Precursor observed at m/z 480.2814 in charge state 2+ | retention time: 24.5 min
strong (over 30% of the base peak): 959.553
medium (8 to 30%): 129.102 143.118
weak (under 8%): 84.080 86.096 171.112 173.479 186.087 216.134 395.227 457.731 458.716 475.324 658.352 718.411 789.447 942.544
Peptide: GIANESKKL
P(correct): 90%
Next best: none close
Calculated mass: 958.5447 Da
Backbone bonds with an ion: 3 of 8
Protein match: GMP synthase [glutamine-hydrolyzing] (GMPS, P49915)
Organism: Homo sapiens
Observed mass: 958.548 Da
Peaks accounted for:
- y4, 475.324
- y6, 718.411
- y7, 789.447
- y7++, 395.227
- b2, 171.112
- a2, 143.118
- p, 959.553
- Imm-K-NH3, 84.080
- Imm-L/I, 86.096

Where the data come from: The sample originates from Homo sapiens. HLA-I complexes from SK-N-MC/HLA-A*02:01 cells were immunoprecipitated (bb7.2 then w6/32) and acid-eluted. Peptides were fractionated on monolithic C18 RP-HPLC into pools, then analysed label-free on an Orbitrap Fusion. Sample conditions: run type: fraction series; strain: SK-N-MC expressing HLA-A*02:01; material: cells; health: Ewing sarcoma; treatment: untreated; extract: HLA class I peptides (bb7.2 immunoprecipitation); fraction: 1. The peptides went into the measurement without being digested by a protease. Instrument | Orbitrap Fusion.